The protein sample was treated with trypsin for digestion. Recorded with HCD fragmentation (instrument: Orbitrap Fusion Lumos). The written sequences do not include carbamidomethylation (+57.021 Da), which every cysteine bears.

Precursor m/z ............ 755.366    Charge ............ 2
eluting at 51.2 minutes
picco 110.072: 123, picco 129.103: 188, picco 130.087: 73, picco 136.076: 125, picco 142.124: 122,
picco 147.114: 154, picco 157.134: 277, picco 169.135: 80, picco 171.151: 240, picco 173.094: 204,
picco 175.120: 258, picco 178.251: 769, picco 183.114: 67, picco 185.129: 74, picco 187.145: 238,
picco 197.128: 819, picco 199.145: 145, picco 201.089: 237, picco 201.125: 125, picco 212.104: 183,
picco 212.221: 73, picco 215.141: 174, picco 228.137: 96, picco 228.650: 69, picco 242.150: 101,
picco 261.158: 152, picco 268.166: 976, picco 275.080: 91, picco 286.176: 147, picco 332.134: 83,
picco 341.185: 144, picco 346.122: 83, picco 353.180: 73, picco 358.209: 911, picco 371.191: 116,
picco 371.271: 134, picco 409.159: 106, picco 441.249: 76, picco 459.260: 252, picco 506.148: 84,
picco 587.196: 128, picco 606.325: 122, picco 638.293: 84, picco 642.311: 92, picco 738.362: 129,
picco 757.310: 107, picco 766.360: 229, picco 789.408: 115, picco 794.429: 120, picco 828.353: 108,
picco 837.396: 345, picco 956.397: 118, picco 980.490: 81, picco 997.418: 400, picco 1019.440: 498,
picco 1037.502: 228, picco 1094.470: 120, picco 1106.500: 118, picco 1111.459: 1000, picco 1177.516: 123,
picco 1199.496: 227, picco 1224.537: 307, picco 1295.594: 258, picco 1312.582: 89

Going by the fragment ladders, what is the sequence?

The precursor m/z of 755.366 at charge 2+ translates to a neutral mass of 1508.717 Da.

y-ion series, C-terminus onward, starting at 19.018 (water plus a proton):
y1 147.114: +128.096 = K
y2 261.158: +114.044 = N
y3 358.209: +97.051 = P
y4 459.260: +101.051 = T
y5 606.325: +147.065 = F
y6 766.360: +160.035 = C(+57.02)
y7 837.396: +71.036 = A
y8 997.418: +160.022 = C(+57.02)
y9 1111.459: +114.041 = N
y10 1224.537: +113.078 = L/I
y11 1295.594: +71.057 = A
Last y ion to whole peptide (MH+): 214.13 = perhaps L/I + T (order unknown)

b ions, from the N-terminus, starting at a proton (1.007):
b2 215.141: +214.134 = perhaps L/I + T (order unknown)
b3 286.176: +71.035 = A

That gives (214.134 Da)ALNCACFTPNK; these steps do not settle the rest. Each L may be isoleucine.

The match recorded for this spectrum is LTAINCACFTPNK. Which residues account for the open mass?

Gap 214.134 -> LT (214.132)
Whole peptide: calculated 1508.712 Da, measured 1508.717.

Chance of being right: 99%
Ion assignments: 147.114 y1; 261.158 y2; 358.209 y3; 459.260 y4; 606.325 y5; 766.360 y6; 837.396 y7; 997.418 y8; 1111.459 y9; 1224.537 y10; 1295.594 y11; 215.141 b2; 286.176 b3; 129.103 y1-H2O; 130.087 y1-NH3; 341.185 y3-NH3; 441.249 y4-H2O; 197.128 b2-H2O; 268.166 b3-H2O; 187.145 a2; 157.134 int. AI-CO; 173.094 int. TA; 185.129 int. AI; 212.104 int. PN; 228.137 int. IN; 275.080 int. NC; 346.122 int. NCA; 409.159 int. CFT; 506.148 int. NCAC